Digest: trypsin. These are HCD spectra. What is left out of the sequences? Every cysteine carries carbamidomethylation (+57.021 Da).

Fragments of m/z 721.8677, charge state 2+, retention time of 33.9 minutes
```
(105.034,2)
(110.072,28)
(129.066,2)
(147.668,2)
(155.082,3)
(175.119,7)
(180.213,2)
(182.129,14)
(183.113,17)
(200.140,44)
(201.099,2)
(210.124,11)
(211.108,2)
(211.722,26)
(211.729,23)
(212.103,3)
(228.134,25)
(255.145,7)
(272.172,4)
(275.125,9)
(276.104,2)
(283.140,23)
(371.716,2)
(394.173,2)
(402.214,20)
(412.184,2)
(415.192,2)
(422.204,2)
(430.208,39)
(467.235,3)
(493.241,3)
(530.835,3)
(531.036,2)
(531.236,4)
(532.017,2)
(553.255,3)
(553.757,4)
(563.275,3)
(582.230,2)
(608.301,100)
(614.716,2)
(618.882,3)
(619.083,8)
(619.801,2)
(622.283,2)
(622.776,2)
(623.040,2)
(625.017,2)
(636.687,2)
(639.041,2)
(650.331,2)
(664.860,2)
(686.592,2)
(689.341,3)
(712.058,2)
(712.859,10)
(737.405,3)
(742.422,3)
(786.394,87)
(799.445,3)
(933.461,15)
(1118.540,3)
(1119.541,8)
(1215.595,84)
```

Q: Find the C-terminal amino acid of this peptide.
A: Residue: arginine (R).

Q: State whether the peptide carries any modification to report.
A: The answer is no.

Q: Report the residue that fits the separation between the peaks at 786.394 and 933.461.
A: Measured gap 147.067 versus residue mass 147.068: a match to phenylalanine (F).

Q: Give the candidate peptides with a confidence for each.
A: QVPGGAFPGASAMPR (confident)

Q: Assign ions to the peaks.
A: y1 175.119 | y2 272.172 | y7 689.341 | y8 786.394 | y9 933.461 | y9^2+ 467.235 | y12 1118.540 | y13 1215.595 | y13^2+ 608.301 | b2 228.134 | y2-NH3 255.145 | b2-H2O 210.124 | b2-NH3 211.108 | b5-NH3 422.204 | b6-NH3 493.241 | a2 200.140 | parent-H2O^2+ 712.859 | int GA 129.066 | int PG 155.082 | int PGG 212.103 | int PGGA 283.140 | int PGGAF 430.208

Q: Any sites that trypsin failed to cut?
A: No missed cleavages.

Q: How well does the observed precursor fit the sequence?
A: Calculated m/z 721.8641 implies an error of +5.0 ppm.

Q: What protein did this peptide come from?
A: Transcriptional activator MN1 (MN1, Q10571), residues 264 to 278.

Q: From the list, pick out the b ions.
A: b2.